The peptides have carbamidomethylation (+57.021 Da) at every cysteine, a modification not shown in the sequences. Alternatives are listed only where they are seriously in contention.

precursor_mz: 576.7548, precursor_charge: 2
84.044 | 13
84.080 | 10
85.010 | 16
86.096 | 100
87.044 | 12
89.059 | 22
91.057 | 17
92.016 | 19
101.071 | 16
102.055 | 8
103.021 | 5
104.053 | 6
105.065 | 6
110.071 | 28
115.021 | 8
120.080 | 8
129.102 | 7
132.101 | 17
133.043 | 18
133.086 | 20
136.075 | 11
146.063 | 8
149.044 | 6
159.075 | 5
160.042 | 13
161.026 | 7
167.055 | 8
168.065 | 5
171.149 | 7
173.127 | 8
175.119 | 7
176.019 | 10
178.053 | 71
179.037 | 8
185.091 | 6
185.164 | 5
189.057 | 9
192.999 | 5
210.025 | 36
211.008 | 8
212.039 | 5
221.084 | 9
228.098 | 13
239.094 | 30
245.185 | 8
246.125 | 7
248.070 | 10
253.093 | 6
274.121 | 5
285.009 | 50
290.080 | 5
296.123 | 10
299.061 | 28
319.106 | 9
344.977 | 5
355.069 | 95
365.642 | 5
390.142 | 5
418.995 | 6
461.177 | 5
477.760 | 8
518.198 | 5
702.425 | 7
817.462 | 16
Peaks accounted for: E-H2O immonium 84.04, L/I immonium 86.10, E immonium 102.06, y1+ 132.10, C(cam) immonium 133.04, y2+ 245.19, b2+ 248.07, b3+ 319.11, b4+ 390.14, b5+ 461.18, b6+ 518.20
Best match: SCAAAGTECLI
How sure: probable, 90%
Next best: none in contention
Formula: C45H77N13O18S2 | Calculated mass: 1151.4951 Da | Error: -0.0 ppm | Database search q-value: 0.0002 | Protein: Trypsin (P00761) | Organism: Sus scrofa | Measured neutral mass: 1151.495 Da

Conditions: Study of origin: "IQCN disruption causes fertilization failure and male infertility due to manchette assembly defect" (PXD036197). The specimen is from Mus musculus. Experimental condition: strain: C57BL/6J; material: testis; time: 8 weeks of age; extract: calmodulin immunoprecipitation eluate. Digestion enzyme: trypsin. Data acquired on Q Exactive HF. Peaks come from MaxQuant's processed lists, in which most multiply charged fragments are given as 1+.